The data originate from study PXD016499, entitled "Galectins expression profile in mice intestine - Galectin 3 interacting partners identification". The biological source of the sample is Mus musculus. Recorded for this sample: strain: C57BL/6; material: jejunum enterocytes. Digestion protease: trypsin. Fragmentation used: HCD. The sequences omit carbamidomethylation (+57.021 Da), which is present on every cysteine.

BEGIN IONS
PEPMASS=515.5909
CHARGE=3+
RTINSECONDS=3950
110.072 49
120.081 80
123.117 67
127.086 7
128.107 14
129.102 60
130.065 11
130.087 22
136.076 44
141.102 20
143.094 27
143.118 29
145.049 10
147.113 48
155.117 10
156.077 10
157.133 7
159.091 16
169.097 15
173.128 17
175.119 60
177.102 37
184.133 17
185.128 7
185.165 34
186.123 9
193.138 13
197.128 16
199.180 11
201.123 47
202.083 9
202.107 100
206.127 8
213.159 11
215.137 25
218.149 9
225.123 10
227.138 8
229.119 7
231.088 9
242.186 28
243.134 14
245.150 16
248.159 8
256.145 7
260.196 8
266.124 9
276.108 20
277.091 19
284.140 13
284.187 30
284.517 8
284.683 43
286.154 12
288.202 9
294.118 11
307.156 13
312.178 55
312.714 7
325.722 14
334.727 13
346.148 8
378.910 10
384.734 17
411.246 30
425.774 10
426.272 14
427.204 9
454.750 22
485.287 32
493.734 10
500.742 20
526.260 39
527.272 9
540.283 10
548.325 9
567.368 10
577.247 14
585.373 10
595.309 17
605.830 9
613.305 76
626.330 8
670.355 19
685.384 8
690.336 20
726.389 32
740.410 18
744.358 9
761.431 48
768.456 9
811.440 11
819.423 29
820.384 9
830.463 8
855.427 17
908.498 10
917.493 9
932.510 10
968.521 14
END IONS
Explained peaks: 110.07 immonium H | 159.09 immonium W | 175.12 y1 | 206.13 y3²⁺ | 266.12 a2 | 276.11 b2-H2O | 277.09 b2-NH3 | 294.12 b2 | 307.16 y5²⁺ | 312.18 y2 | 411.25 y3 | 577.25 b4 | 613.31 y5 | 626.33 y10²⁺ | 690.34 b5 | 726.39 y6 | 855.43 y7 | 968.52 y8
Interpretation: (ac)-NHPWLELSDVHR
Confidence: 85%
Mods: acetylation on the N-terminus; Formula: C69H101N21O20; Intensity explained: 23%; Bonds covered: 8 of 11; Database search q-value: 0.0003; Protein: Polymerase delta-interacting protein 2 (Poldip2, Q91VA6); Taxon: Mus musculus; Stretches of unproven order: N1-H2, P3-W4, S8-D9